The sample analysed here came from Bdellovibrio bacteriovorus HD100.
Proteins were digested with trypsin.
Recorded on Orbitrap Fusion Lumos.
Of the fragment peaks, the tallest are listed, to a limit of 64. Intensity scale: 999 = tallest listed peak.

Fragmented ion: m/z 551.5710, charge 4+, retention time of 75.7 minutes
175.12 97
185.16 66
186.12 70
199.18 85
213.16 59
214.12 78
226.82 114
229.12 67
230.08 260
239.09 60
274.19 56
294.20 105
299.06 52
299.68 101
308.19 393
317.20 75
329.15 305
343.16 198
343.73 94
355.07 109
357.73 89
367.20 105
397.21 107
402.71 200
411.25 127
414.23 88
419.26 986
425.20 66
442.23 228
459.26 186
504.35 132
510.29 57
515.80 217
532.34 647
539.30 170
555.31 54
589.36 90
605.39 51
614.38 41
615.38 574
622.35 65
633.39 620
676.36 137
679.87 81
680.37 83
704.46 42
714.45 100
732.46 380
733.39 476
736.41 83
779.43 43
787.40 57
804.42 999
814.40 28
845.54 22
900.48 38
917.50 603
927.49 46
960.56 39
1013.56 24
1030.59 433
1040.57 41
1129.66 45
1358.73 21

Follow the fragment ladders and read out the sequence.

Precursor neutral mass is 2202.255 Da (m/z 551.5710, charge state 4+).

y fragments, read from the C-terminus, starting with one water and one proton (19.018):
y1 175.12: +156.10 = R
y2 274.19: +99.07 = V
y3 411.25: +137.06 = H
y4 539.30: +128.05 = Q
y5 676.36: +137.06 = H
y6 733.39: +57.03 = G
y7 804.42: +71.03 = A
y8 917.50: +113.08 = L/I
y9 1030.59: +113.09 = L/I
y10 1129.66: +99.07 = V
y12 1358.73: +229.07 = a gap that could be D + N
From the last y ion to the intact peptide (MH+): 844.53 = an unread stretch

b-ion ladder, read starting at the N-terminus, from a single proton (1.007):
b1 419.26: +418.25 = N with the terminal +304.21
b2 532.34: +113.08 = L/I
b3 633.39: +101.05 = T
b4 732.46: +99.07 = V
b5 845.54: +113.08 = L/I
b6 960.56: +115.02 = D

Joining the ladders at b 960.56 and y 1129.66: 114.05 = N

The matched peptide is (tmtpro)-NLTVLDNVLIAGHQHVR, calculated mass 2202.256 Da. The steps do not tell L from I, so the letters chosen there are not shown by the ladders.

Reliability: 0.99
Assignments: 175.12 -> y1+; 185.16 -> int(VL-CO); 186.12 -> int(NV-CO); 213.16 -> int(VL); 214.12 -> int(NV); 229.12 -> int(LD); 230.08 -> int(DN); 274.19 -> y2+; 329.15 -> int(DNV); 343.16 -> int(LDN); 367.20 -> y6++; 402.71 -> y7++; 411.25 -> y3+; 419.26 -> b1+; 442.23 -> int(VLDN); 459.26 -> y8++; 504.35 -> a2+; 515.80 -> y9++; 532.34 -> b2+; 539.30 -> y4+; 605.39 -> a3+; 615.38 -> b3-H2O+; 622.35 -> y11++; 633.39 -> b3+; 676.36 -> y5+; 679.87 -> y12++; 680.37 -> y12++ 13C; 704.46 -> a4+; 714.45 -> b4-H2O+; 732.46 -> b4+; 733.39 -> y6+; 736.41 -> y13++; 787.40 -> y7-NH3+; 804.42 -> y7+; 845.54 -> b5+; 900.48 -> y8-NH3+; 917.50 -> y8+; 960.56 -> b6+; 1013.56 -> y9-NH3+; 1030.59 -> y9+; 1129.66 -> y10+; 1358.73 -> y12+